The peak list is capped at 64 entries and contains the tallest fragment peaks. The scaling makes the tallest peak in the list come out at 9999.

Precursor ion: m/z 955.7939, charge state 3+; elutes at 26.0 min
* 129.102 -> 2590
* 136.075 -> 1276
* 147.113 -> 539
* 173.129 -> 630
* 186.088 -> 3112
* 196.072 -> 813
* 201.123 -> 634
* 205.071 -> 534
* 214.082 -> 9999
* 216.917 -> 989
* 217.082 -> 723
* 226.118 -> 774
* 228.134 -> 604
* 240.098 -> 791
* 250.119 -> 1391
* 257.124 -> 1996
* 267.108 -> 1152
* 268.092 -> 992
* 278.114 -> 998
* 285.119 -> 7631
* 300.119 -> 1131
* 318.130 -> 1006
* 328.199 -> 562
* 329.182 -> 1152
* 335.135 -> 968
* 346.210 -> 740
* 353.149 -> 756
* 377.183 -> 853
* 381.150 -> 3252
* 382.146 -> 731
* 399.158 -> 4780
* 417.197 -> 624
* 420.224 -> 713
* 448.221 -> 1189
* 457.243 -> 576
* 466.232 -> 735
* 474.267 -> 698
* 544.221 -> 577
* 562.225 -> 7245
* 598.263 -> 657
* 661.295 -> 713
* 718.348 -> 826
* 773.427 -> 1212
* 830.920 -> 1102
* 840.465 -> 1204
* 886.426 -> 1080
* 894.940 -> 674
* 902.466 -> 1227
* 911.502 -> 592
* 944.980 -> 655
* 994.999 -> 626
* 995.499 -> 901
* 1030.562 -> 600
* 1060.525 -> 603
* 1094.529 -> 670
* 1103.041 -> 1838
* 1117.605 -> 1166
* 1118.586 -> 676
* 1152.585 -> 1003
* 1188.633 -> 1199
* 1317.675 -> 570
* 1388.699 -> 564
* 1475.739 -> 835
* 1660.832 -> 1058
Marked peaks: y1-18 129.102, Y immonium 136.075, y1 147.113, a2 186.088, b2-18 196.072, y2-17 201.123, b2 214.082, int(SE) 217.082, int(VQ) 228.134, int(NY-28) 250.119, a3 257.124, b3-18 267.108, b3-17 268.092, int(NY) 278.114, b3 285.119, int(SET-18) 300.119, int(SET) 318.130, y3-18 328.199, y3-17 329.182, y3 346.210, int(NYV) 377.183, b4-18 381.150, b4 399.158, int(VSET) 417.197, int(ANYV) 448.221, y4-17 457.243, y4 474.267, b5-18 544.221, b5 562.225, b6 661.295, y7 773.427, y16(2+) 830.920, y17-17(2+) 886.426, y17(2+) 894.940, y8 902.466, y19(2+) 994.999, y19(2+) iso1 995.499, y9 1030.562, y21-17(2+) 1094.529, y21(2+) 1103.041, y10 1117.605, y22(2+) 1152.585, y11 1188.633, y12 1317.675, y13 1388.699, y14 1475.739, y16 1660.832
Top candidate: [Formyl]-NAANYVSETVQGQSAEASKEGNKQQAK (confidence 90%)
Elemental formula: C117H189N37O47; Monoisotopic mass: 2864.3537 Da; Matched intensity: 86%

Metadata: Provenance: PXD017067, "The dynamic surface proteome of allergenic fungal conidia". Sample conditions: organism: Alternaria alternata; material: resting conidia. Digestion protease: trypsin. Recorded on Q Exactive.